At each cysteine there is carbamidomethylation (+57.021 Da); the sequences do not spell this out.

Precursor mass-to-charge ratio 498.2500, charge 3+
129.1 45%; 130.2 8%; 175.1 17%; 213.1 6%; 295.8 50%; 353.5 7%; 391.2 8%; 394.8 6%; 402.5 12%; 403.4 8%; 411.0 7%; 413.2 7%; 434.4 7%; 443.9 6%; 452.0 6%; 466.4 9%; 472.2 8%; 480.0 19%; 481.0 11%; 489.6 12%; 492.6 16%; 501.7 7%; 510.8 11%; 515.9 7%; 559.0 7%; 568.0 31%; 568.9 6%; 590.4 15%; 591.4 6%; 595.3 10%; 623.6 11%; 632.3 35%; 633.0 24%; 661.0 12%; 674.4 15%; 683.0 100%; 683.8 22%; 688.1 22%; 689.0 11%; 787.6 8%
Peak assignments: y1 = 175.1 | y3 = 402.5 | y5 = 590.4 | y5 2+ = 295.8 | y6 2+ = 353.5 | y9 2+ = 510.8 | y10 2+ = 568.0 | y11 2+ = 632.3 | y12 2+ = 683.0 | b7 2+ = 394.8 | y7-NH3 = 787.6 | y10-H2O 2+ = 559.0 | b2-NH3 = 213.1 | precursor-H2O 3+ = 492.6 | y5 isotope = 591.4
Assignment: KTENSEVDTSARR, probability 99%
Molecular formula: C58H101N21O25 | Calculated mass: 1491.7277 Da | Precursor error: +0.3 ppm | Explained intensity: 51% | Stretches of unproven order: S5-V7, T9-S10, A11-R12

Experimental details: organism=Mus musculus. Digestion: trypsin. Fragment m/z values are accurate only to about 0.5.